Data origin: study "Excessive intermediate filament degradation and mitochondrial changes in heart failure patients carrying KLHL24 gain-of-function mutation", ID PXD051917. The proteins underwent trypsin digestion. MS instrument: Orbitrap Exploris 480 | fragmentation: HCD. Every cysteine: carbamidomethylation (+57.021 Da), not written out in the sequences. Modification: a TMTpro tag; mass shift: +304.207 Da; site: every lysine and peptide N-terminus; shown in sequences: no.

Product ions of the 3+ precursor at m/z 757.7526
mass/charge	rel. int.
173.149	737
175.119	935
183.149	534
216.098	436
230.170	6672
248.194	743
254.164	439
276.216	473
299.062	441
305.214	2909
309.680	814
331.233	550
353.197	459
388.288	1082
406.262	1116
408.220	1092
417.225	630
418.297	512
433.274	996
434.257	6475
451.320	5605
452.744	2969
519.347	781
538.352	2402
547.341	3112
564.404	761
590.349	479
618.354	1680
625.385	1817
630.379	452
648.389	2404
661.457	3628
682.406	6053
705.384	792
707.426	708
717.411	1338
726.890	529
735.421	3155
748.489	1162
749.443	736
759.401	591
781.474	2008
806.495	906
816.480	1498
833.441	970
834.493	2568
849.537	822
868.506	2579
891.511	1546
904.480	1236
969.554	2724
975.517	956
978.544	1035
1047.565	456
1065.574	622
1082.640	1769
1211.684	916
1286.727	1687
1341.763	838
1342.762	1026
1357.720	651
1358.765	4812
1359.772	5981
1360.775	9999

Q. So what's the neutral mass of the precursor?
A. 2270.236 Da [(m/z − 1.00728) × 3].

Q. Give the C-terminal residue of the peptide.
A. Lysine (K)

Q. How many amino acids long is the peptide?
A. Residue count: 17.

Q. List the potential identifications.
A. QGQSQAASSSSVTSPIK - almost certain

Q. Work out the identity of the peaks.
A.
- y1, 451.320
- y2, 564.404
- y3, 661.457
- y3^2, 331.233
- y4, 748.489
- y5, 849.537
- b1, 433.274
- b3, 618.354
- b4, 705.384
- b5, 833.441
- b6, 904.480
- b7, 975.517
- cleaved tag, 305.214
Probable co-eluting peptide: EITSVGSSK [z=2] - y2 538.352, b2 547.341, y3 625.385, b3 648.389, y4 682.406, b4 735.421, y5 781.474, b5 834.493, y6 868.506, b6 891.511, y7 969.554, b7 978.544, b8 1065.574, y8 1082.640